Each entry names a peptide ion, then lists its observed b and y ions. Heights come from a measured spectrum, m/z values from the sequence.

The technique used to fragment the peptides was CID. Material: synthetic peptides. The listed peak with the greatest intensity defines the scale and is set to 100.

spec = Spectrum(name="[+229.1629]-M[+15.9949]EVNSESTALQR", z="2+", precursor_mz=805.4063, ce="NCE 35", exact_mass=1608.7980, peakList={675.378: (100, "y6"), 1104.564: (72, "y10"), 935.434: (51, "b6"), 1005.496: (50, "y9"), 1233.607: (46, "y11"), 506.248: (36, "b2"), 1435.694: (29, "b11"), 1307.635: (28, "b10"), 605.317: (27, "b3"), 487.299: (26, "y4"), 891.453: (22, "y8"), 719.360: (19, "b4"), 1194.551: (19, "b9"), 377.206: (16, "b1"), 416.262: (11, "y3"), 303.178: (10, "y2"), 617.307: (10, "y11^2"), 1123.514: (10, "b8"), 1022.466: (7, "b7"), 446.230: (2, "y8^2"), 503.252: (2, "y9^2")})

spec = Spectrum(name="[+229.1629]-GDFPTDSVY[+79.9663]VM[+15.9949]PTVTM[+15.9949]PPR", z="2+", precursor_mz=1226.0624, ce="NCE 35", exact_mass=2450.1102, peakList={862.414: (100, "b6"), 1589.710: (39, "y13"), 402.219: (26, "b2"), 549.287: (19, "b3"), 914.476: (19, "y8"), 1537.648: (14, "b11"), 1048.515: (12, "b8"), 1061.512: (11, "y9"), 1390.613: (11, "b10"), 369.224: (7, "y3"), 617.308: (7, "y5"), 949.446: (7, "b7"), 1160.580: (7, "y10"), 1291.545: (6, "b9"), 1403.610: (6, "y11"), 1902.838: (6, "y16"), 747.387: (5, "b5"), 516.260: (3, "y4"), 716.376: (3, "y6"), 1805.785: (3, "y15"), 646.340: (2, "b4"), 852.872: (2, "y14^2"), 1025.457: (2, "y17^2"), 1502.678: (2, "y12"), 1834.817: (2, "b14"), 817.424: (1, "y7"), 1704.737: (1, "y14")})

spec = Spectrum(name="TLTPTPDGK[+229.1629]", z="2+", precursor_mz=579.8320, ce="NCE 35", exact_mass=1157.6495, peakList={422.242: (100, "y6^2"), 472.766: (60, "y7^2"), 843.477: (31, "y6"), 645.377: (26, "y4"), 323.192: (16, "y4^2"), 548.324: (15, "y3"), 316.187: (10, "b3"), 514.287: (7, "b5"), 413.239: (5, "b4"), 215.139: (4, "b2"), 376.276: (3, "y1"), 433.297: (3, "y2"), 746.425: (3, "y5"), 944.525: (3, "y7"), 529.308: (2, "y8^2"), 783.388: (1, "b8")})

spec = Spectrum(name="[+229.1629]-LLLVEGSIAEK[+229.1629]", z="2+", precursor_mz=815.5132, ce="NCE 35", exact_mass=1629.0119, peakList={569.422: (100, "b3"), 962.536: (94, "y7"), 833.493: (85, "y6"), 1061.604: (77, "y8"), 668.491: (76, "b4"), 797.533: (76, "b5"), 456.338: (74, "b2"), 576.355: (59, "y3"), 1174.688: (48, "y9"), 343.254: (45, "b1"), 376.276: (39, "y1"), 1287.772: (39, "y10"), 505.318: (24, "y2"), 941.587: (24, "b7"), 776.472: (23, "y5"), 689.440: (21, "y4"), 1254.751: (21, "b10"), 1125.708: (20, "b9"), 854.555: (18, "b6"), 1054.671: (12, "b8")})

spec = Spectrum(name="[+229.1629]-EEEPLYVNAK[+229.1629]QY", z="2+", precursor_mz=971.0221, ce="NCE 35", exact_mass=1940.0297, peakList={1324.746: (100, "y9"), 617.298: (68, "b3"), 816.456: (63, "b10^2"), 880.485: (58, "b11^2"), 488.255: (36, "b2"), 852.478: (36, "y5"), 951.546: (27, "y6"), 990.498: (27, "b6"), 1089.567: (27, "b7"), 1114.609: (23, "y7"), 827.435: (22, "b5"), 1453.789: (21, "y10"), 359.213: (16, "b1"), 667.398: (15, "y3"), 738.435: (15, "y4"), 1203.609: (13, "b8"), 1274.647: (11, "b9"), 1582.831: (10, "y11"), 714.351: (8, "b4"), 1227.693: (4, "y8"), 1631.905: (1, "b10")})